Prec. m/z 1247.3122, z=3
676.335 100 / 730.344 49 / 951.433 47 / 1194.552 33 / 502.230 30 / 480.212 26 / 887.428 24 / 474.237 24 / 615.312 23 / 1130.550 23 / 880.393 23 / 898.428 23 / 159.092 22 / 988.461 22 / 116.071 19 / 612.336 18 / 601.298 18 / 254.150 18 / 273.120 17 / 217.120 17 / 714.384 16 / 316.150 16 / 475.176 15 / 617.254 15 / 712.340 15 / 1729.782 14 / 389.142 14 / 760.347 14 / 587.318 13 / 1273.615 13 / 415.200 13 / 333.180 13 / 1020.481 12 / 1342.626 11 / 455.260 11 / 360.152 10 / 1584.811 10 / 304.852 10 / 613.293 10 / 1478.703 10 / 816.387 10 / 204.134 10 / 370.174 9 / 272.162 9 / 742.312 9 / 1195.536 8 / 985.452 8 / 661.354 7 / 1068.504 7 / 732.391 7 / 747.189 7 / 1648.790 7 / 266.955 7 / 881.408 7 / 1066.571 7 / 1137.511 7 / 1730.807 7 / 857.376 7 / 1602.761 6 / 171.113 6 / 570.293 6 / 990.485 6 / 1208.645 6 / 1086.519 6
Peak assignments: y2 at 204.134; y3 at 333.180; y4 at 480.212; y6 at 676.335; y8 at 880.393; y9 at 951.433; y11 at 1137.511; y12 at 1194.552; y15 at 1478.703; y17 at 1648.790; b3 at 272.162; y3-NH3 at 316.150; y6-CH4SO at 612.336; y9-CH4SO at 887.428; y12-CH4SO at 1130.550; y17-CH4SO at 1584.811; y17-NH3++ at 816.387; b3-H2O at 254.150; b7-H2O at 732.391
Shortlist:
1) ASIYTTISNSVAIVTDGTAILGLGNIGSVAGM(+15.99)PVM(+15.99)EGK [highly likely]
Intensity explained: 41%
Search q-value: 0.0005
Protein match: NAD-dependent malic enzyme 1 (mleA, P54572)
Position in protein: 130-167
Species: Bacillus subtilis
Neutral mass: 3738.915 Da
Residues whose order the peaks leave open: A1-I3, Y4-L21, G22-L23, G24-I26, S28-V29, G31-M32, P33-V34, G37-K38

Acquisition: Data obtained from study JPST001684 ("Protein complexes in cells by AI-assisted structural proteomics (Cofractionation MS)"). organism=Bacillus subtilis subsp. subtilis str. 168. Recorded for this sample: strain: 168. Digestion was done with trypsin. Instrument for these spectra: Q Exactive.